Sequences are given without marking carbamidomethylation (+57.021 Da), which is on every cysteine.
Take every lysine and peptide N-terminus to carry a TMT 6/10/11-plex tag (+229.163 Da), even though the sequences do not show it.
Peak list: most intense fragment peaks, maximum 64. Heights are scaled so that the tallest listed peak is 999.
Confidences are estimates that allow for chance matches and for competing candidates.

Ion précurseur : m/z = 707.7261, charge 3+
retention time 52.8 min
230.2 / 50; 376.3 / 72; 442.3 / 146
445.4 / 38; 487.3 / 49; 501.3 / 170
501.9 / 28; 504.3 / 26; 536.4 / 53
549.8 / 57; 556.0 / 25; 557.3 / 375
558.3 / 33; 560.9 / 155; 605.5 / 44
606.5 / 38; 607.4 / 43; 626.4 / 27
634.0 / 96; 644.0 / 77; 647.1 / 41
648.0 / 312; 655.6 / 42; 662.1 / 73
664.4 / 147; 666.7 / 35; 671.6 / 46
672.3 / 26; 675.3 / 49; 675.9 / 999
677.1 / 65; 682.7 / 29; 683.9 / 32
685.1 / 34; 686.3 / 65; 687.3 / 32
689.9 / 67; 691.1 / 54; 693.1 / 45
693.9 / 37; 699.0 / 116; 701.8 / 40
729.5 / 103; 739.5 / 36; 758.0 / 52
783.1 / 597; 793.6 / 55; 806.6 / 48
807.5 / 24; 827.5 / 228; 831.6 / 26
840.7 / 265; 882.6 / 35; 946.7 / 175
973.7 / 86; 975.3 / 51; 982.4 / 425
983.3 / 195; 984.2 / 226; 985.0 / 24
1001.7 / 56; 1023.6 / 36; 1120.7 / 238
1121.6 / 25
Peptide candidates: {"PDDSKPPVYGACK": "firm"}
Elemental formula: C86[13C]12H156N19[15N]3O27S; Mass error: +0.9 ppm; Cleavages seen: 10 of 12; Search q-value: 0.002; Residues the ladder does not order: P1-D2, P7-V8
Labelled peaks: 376.3 = y1+; 536.4 = y2+; 607.4 = y3+; 664.4 = y4+; 827.5 = y5+; 1023.6 = y7+; 1120.7 = y8+; 739.5 = y9++; 783.1 = y10++; 840.7 = y11++; 442.3 = b2+; 557.3 = b3+; 1001.7 = b5+; 501.3 = b5++; 549.8 = b6++; 648.0 = b8++; 729.5 = b9++; 758.0 = b10++; 793.6 = b11++; 973.7 = a5+; 560.9 = y8++ or y11+++; 558.3 = b3+ isotope; 1121.6 = y8+ isotope

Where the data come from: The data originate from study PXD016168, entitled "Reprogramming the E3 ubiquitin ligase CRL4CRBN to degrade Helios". Origin (species): Homo sapiens. Sample conditions: run type: fraction series; strain: Jurkat; material: cells; health: T-cell acute lymphoblastic leukemia cell line; time: 4 hours; tmt channels: vehicle (DMSO) x3, ALV1 1 µM, ALV2 1 µM; fraction: 12. Enzyme used for proteolysis: trypsin. Note that the data were acquired on Orbitrap Fusion Lumos with CID fragmentation. Fragment tolerance: 0.5 m/z.